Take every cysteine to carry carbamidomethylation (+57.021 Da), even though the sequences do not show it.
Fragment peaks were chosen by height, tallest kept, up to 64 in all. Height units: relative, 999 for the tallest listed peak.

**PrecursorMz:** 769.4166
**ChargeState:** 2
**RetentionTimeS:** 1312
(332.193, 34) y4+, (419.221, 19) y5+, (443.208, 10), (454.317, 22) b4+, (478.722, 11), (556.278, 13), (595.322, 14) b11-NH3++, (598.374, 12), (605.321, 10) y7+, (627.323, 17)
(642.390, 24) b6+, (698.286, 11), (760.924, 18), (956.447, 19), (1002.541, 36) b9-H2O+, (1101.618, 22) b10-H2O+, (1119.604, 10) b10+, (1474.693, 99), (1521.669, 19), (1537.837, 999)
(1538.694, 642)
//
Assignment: RVVVSTYQSVSGAGK 90%
Mods: none | Monoisotopic mass: 1536.8260 Da | Explained intensity: 9% | Precursor neutral mass: 1536.819 Da

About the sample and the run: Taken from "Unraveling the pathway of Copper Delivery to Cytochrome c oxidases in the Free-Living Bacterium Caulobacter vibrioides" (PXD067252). Organism of origin: Caulobacter vibrioides NA1000. Sample details: strain: NA1000; material: whole cells. Proteolysis: trypsin. The spectra were recorded on timsTOF Pro.